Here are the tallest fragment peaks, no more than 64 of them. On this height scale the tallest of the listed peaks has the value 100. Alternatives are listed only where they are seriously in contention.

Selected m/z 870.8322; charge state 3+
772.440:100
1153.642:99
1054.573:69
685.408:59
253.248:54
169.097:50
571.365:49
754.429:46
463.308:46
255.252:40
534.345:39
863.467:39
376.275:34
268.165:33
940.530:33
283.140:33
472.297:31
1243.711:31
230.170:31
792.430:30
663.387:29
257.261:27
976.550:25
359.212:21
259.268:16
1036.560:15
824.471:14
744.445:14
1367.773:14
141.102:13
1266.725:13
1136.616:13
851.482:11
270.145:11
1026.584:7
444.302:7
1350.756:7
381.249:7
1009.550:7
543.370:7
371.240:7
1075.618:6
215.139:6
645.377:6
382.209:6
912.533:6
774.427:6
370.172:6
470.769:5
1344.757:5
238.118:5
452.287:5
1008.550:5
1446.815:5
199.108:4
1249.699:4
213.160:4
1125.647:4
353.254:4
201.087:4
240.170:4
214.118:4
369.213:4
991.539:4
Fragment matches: 141.102 (PA-CO internal) | 169.097 (PA internal) | 199.108 (TP internal) | 201.087 (AE internal) | 213.160 (LV internal) | 214.118 (VN internal) | 215.139 (LT internal) | 230.170 (whole tag) | 268.165 (PAV internal) | 270.145 (TPA internal) | 283.140 (PAN internal) | 359.212 (b1) | 369.213 (TPAV internal) | 370.172 (NSPA internal) | 376.275 (y1) | 381.249 (PAVL internal) | 382.209 (PANV internal) | 444.302 (a2) | 452.287 (PAVLA internal) | 463.308 (y2) | 472.297 (b2) | 534.345 (y3) | 543.370 (a3) | 571.365 (b3) | 645.377 (y4-H2O) | 663.387 (y4) | 685.408 (b4) | 744.445 (a5) | 754.429 (b5-H2O) | 772.440 (b5) | 792.430 (y5) | 851.482 (b6-H2O) | 863.467 (y6) | 912.533 (a7) | 940.530 (b7) | 976.550 (y7) | 1026.584 (a8) | 1036.560 (b8-H2O) | 1054.573 (b8) | 1075.618 (y8) | 1125.647 (a9) | 1136.616 (b9-NH3) | 1153.642 (b9) | 1243.711 (y10) | 1249.699 (b10-NH3) | 1266.725 (b10) | 1344.757 (y11) | 1350.756 (b11-NH3) | 1367.773 (b11) | 1446.815 (b12-H2O)
Call: (+229.16)-ELVNSPANVLTPAVLAEEASK(+229.16)
Confidence in the match: secure, 99%
Mods: a TMT 6/10/11-plex tag on the N-terminus and a TMT 6/10/11-plex tag on K21
Error: +2.5 ppm
Order not shown by the fragments: P6-A7, P12-A13

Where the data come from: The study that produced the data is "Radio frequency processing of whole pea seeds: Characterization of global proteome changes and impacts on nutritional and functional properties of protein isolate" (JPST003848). The biological material was derived from Lathyrus oleraceus subsp. oleraceus. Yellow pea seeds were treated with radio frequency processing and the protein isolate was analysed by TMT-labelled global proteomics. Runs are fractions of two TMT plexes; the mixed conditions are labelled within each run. Sample conditions: material: seed protein isolate. Peptides were produced with trypsin as the protease. The instrument used was Q Exactive.